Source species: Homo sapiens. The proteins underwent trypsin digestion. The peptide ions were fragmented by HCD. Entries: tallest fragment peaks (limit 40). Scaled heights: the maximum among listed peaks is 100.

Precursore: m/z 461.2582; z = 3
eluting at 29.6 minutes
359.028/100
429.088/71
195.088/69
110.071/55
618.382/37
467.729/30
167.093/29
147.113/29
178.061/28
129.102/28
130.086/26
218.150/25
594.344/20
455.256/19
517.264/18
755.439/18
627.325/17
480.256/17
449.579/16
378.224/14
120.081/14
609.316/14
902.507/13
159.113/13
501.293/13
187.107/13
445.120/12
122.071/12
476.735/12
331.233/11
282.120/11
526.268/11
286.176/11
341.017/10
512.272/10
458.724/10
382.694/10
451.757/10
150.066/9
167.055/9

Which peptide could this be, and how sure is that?
GHSVVFHSTVIAK (99%)

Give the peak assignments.
b2 (195.088) | imm H (110.071) | y6 (618.382) | b9-H2O^2 (467.729) | a2 (167.093) | y1 (147.113) | y1-H2O (129.102) | y1-NH3 (130.086) | y2 (218.150) | y11^2 (594.344) | precursor-H2O^3 (455.256) | b10-H2O^2 (517.264) | y7 (755.439) | b6 (627.325) | b5 (480.256) | y7^2 (378.224) | imm F (120.081) | b6-H2O (609.316) | y8 (902.507) | internal-SV-CO (159.113) | y9^2 (501.293) | internal-SV (187.107) | b9^2 (476.735) | y3 (331.233) | b3 (282.120) | b10^2 (526.268) | internal-SVV (286.176) | b7^2 (382.694) | y8^2 (451.757)

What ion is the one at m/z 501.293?
m/z 501.293 is y9^2: the last 9 residues (VFHSTVIAK), charge 2+.

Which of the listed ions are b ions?
b2, b3, b5, b6, b7, b9 and b10.

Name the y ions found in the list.
y1, y2, y3, y6, y7, y8, y9 and y11.